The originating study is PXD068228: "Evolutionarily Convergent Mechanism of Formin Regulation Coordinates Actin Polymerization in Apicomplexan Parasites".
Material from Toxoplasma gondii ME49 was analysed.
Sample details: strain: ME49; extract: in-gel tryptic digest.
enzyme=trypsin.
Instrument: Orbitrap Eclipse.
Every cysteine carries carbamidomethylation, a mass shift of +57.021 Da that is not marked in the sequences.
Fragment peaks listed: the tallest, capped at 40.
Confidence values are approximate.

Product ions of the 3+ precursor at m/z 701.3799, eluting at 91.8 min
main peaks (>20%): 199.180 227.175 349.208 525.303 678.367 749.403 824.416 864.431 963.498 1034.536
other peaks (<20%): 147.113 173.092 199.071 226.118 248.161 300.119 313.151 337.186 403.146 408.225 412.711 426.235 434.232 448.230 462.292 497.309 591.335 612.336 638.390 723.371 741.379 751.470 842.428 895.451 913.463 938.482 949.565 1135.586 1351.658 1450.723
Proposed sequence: ILPGASLVSETAVDASEITTK (confident, 99%)
Modified residues: none
Formula: C91H156N22O34
Error: +1.2 ppm
Bond coverage: 14 of 20
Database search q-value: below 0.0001
Source protein: SAG-related sequence SRS44 (SRS44, S8EZL1)
Precursor neutral mass: 2101.118 Da
Order not fixed by the main ion series: P3-L7, S9-E10
Peak identities: 147.113 y1; 173.092 internal-TA; 199.180 a2; 226.118 internal-PGA; 227.175 b2; 248.161 y2; 313.151 internal-PGAS; 349.208 y3; 403.146 internal-DASE; 426.235 internal-PGASL; 462.292 y4; 525.303 internal-PGASLV; 591.335 y5; 678.367 y6; 749.403 y7; 751.470 b8; 864.431 y8; 938.482 y19++; 963.498 y9; 1034.536 y10; 1135.586 y11; 1351.658 y13; 1450.723 y14